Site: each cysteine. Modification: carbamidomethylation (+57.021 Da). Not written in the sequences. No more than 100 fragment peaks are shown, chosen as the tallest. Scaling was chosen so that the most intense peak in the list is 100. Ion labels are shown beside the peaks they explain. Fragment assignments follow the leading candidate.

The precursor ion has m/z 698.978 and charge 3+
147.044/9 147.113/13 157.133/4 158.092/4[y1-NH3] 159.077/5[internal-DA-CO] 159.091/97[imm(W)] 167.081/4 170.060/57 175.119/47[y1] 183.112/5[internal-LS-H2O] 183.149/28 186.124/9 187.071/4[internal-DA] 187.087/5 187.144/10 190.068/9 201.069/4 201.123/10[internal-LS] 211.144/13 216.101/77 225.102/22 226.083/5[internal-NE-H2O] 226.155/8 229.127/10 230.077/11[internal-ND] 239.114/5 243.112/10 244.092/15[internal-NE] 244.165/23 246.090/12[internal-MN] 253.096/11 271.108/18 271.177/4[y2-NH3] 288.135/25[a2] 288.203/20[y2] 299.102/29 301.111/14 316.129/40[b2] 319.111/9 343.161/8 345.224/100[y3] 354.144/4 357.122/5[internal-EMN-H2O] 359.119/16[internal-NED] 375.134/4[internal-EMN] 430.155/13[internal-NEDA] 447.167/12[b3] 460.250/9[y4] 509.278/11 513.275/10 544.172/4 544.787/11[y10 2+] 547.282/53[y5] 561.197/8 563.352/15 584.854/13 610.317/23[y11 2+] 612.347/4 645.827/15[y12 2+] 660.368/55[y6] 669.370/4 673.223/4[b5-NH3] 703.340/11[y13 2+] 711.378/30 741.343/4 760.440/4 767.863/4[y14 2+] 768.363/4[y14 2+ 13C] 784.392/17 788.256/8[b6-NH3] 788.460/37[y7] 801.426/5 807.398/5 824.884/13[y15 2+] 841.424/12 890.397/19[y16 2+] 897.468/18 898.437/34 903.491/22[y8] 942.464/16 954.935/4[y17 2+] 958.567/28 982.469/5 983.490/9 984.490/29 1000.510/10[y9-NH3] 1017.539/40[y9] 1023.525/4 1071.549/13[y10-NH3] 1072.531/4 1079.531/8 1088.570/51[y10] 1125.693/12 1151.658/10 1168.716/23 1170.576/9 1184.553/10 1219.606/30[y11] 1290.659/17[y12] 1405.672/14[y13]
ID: WEMNEDAMANDKLSDGIR
Assignment confidence: firm, 99%
Modified residues: none; Explained intensity: 54%; Taxon: Dreissena polymorpha; Observed mass: 2093.912 Da; Order taken from the database: none

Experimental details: The sample was sourced from Dreissena polymorpha. Proteins run briefly into SDS-PAGE, excised as a single band, trypsin digested; peptides analysed by LC-MS/MS on a Q Exactive HF. Peptides were produced with trypsin as the protease.